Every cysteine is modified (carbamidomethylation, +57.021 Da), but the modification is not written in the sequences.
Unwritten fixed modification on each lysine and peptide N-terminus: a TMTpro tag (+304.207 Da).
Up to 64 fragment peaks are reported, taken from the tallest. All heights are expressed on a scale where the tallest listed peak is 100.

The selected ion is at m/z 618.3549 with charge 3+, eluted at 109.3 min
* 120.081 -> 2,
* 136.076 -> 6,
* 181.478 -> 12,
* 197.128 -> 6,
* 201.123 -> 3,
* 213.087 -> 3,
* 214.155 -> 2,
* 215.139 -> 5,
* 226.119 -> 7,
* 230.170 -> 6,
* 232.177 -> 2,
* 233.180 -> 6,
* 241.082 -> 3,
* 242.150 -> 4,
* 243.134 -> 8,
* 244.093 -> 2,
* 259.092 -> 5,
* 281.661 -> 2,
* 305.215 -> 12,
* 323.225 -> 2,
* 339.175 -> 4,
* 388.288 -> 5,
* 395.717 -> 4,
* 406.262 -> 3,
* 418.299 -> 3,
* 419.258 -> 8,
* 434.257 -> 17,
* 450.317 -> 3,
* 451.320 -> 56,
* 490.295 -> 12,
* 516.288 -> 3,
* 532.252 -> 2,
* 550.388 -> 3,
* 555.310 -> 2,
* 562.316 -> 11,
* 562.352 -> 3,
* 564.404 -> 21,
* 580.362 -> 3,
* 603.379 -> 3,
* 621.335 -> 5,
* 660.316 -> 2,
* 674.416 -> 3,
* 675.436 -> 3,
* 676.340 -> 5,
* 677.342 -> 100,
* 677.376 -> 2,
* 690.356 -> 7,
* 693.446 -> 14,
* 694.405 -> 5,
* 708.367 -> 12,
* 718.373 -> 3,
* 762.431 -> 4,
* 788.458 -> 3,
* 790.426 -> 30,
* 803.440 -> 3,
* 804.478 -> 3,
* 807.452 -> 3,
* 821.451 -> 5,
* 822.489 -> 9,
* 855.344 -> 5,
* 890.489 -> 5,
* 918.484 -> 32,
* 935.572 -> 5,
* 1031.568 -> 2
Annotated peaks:
LQ-CO internal: 214.16
LE-CO internal: 215.14
EE-H2O internal: 241.08
LQ internal: 242.15
LE internal: 243.13
QD internal: 244.09
EE internal: 259.09
intact tag: 305.22
a1: 406.26
b1: 434.26
y1: 451.32
b2: 562.32
y2: 564.40
b3-NH3: 660.32
y3-H2O: 675.44
b3: 677.34
y3: 693.45
a4: 762.43
b4: 790.43
y4-H2O: 804.48
y4: 822.49
a5: 890.49
b5: 918.48
y5: 935.57
b6: 1031.57
Possible peptides:
* EQDLQLEELK - 0.99
Chemical formula: C69[13C]14H139N15[15N]4O27
Calculated mass: 1852.0439 Da
Precursor error: -0.5 ppm
Explained intensity: 67%
Bond coverage: 9 of 9
Protein match: General vesicular transport factor p115 (Uso1, Q9Z1Z0)
Residues: 661-670
Taxon: Mus musculus
Precursor neutral mass: 1852.043 Da
Order taken from the database: none

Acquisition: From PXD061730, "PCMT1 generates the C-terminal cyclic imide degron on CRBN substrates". The study's record names Homo sapiens and Mus musculus. The sample: run type: fraction series; material: hippocampus; tmt channels: wild type and Crbn knockout mice (4 each); fraction: 14. Protein cleavage by trypsin. Spectra were acquired by HCD fragmentation; the instrument was Orbitrap Eclipse.